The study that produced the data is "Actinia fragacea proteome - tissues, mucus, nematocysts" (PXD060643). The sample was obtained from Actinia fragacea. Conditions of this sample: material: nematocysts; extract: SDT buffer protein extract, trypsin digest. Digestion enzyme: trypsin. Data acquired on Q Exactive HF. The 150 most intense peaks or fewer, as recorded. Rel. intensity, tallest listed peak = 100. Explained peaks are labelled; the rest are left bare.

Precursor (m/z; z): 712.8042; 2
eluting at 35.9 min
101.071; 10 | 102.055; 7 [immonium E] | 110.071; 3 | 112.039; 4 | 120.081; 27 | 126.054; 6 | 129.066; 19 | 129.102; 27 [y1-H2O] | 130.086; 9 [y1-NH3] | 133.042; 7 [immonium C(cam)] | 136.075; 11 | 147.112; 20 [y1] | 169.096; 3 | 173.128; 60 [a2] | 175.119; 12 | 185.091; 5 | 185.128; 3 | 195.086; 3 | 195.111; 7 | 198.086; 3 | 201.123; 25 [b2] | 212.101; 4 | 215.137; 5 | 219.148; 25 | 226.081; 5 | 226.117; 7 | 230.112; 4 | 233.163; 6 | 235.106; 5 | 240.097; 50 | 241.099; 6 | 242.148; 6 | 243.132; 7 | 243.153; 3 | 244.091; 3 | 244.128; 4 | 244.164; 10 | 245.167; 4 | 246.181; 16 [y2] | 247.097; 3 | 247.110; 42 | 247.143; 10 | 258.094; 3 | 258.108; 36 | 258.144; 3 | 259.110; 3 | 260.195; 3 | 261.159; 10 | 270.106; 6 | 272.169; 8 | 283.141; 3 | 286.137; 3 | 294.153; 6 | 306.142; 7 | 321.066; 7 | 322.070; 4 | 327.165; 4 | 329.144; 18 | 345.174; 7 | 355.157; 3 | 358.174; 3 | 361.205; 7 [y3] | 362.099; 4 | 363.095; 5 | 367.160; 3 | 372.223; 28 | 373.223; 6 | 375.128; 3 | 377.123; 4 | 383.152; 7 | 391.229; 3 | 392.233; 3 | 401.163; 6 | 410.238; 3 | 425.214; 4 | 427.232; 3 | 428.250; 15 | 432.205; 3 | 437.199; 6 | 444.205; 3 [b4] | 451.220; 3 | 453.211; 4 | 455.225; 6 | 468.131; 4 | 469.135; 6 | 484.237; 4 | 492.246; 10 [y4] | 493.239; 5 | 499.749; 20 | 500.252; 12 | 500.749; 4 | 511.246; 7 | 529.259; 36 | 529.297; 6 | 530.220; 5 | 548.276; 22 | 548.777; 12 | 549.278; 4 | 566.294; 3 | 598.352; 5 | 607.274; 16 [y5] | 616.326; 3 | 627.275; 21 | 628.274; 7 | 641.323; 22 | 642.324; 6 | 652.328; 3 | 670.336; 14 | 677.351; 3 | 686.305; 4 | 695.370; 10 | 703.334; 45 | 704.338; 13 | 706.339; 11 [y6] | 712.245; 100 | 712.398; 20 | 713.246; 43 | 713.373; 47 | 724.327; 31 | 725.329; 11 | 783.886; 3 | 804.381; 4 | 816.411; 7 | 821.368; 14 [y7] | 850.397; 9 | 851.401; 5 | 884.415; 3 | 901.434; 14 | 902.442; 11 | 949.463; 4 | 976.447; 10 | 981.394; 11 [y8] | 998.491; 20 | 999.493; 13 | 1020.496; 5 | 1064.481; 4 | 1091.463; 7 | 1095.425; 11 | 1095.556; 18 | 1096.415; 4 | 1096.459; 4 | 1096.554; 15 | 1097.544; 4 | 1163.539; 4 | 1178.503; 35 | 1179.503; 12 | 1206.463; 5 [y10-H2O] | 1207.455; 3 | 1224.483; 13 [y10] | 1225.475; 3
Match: SLENC(cam)DVDMDVK
Estimated probability: 0.99
Other possibilities: -
Calculated monoisotopic mass: 1423.5959 Da
Error: -1.5 ppm
Bonds covered: 9 of 11
Stretches of unproven order: S1-L2, E3-N4